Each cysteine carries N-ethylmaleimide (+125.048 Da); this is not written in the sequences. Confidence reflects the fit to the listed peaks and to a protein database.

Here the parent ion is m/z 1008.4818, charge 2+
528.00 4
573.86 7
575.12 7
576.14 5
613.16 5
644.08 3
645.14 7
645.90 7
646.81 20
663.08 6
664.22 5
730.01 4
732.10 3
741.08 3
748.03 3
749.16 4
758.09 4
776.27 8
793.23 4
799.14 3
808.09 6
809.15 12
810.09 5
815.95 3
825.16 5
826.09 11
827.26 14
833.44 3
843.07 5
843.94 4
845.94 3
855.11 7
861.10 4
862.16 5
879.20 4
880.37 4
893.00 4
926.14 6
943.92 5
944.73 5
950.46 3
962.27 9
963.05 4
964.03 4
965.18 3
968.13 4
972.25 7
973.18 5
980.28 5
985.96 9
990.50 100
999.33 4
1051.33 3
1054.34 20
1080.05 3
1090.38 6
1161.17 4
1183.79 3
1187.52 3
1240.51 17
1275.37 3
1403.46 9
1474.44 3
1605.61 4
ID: TPIVMAYWGAANSDTAYGK
Confidence in the match: fairly confident
Not ruled out: nothing close
Chemical formula: C91H134N22O28S | Monoisotopic mass: 2014.9459 Da | Mass error: +1.6 ppm | Intensity explained: 21% | Precursor neutral mass: 2014.949 Da | Residues whose order the peaks leave open: T1-V4, G9-A10, S13-K19
Labelled peaks:
528.00 4 n/a
573.86 7 n/a
575.12 7 n/a
576.14 5 n/a
613.16 5 b6
644.08 3 n/a
645.14 7 n/a
645.90 7 n/a
646.81 20 n/a
663.08 6 n/a
664.22 5 n/a
730.01 4 n/a
732.10 3 n/a
741.08 3 y7
748.03 3 n/a
749.16 4 n/a
758.09 4 n/a
776.27 8 b7
793.23 4 n/a
799.14 3 n/a
808.09 6 n/a
809.15 12 n/a
810.09 5 n/a
815.95 3 n/a
825.16 5 n/a
826.09 11 n/a
827.26 14 n/a
833.44 3 n/a
843.07 5 n/a
843.94 4 n/a
845.94 3 n/a
855.11 7 y8
861.10 4 n/a
862.16 5 n/a
879.20 4 n/a
880.37 4 n/a
893.00 4 n/a
926.14 6 n/a
943.92 5 n/a
944.73 5 n/a
950.46 3 n/a
962.27 9 b8
963.05 4 n/a
964.03 4 n/a
965.18 3 n/a
968.13 4 n/a
972.25 7 n/a
973.18 5 n/a
980.28 5 y10-17
985.96 9 n/a
990.50 100 n/a
999.33 4 precursor-18^2
1051.33 3 n/a
1054.34 20 y11
1080.05 3 n/a
1090.38 6 b10
1161.17 4 n/a
1183.79 3 n/a
1187.52 3 n/a
1240.51 17 y12
1275.37 3 n/a
1403.46 9 y13
1474.44 3 y14
1605.61 4 y15

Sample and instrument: Digested with trypsin. Fragment spectra were generated by CID and measured on Orbitrap Fusion Lumos. Expect fragment mass errors of up to 0.5 m/z.